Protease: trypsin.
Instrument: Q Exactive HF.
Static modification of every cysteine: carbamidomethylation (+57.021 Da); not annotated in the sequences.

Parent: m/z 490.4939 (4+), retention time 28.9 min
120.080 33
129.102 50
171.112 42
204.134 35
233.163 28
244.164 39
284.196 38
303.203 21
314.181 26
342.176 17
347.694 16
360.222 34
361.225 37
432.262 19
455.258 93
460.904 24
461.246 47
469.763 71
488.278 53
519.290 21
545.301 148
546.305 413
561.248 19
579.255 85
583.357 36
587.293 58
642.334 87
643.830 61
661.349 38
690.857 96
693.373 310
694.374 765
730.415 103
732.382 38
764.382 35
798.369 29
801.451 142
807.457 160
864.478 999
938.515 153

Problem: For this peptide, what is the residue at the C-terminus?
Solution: Lysine (K)

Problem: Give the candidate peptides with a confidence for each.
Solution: DGMKFPDMVHAFKPNPK
Match probability: 0.99

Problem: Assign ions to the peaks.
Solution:
- 938.515: y8+
- 801.451: y7+
- 730.415: y6+
- 690.857: y12++
- 455.258: y4+
- 642.334: y11++
- 579.255: b5+
- 469.763: y8++
- 129.102: y1-H2O+
- 461.246: y8-NH3++
- 244.164: y2+
- 583.357: y5+
- 764.382: y13++
- 120.080: imm(F)
- 460.904: y12+++
- 519.290: y9++
- 561.248: b5-H2O+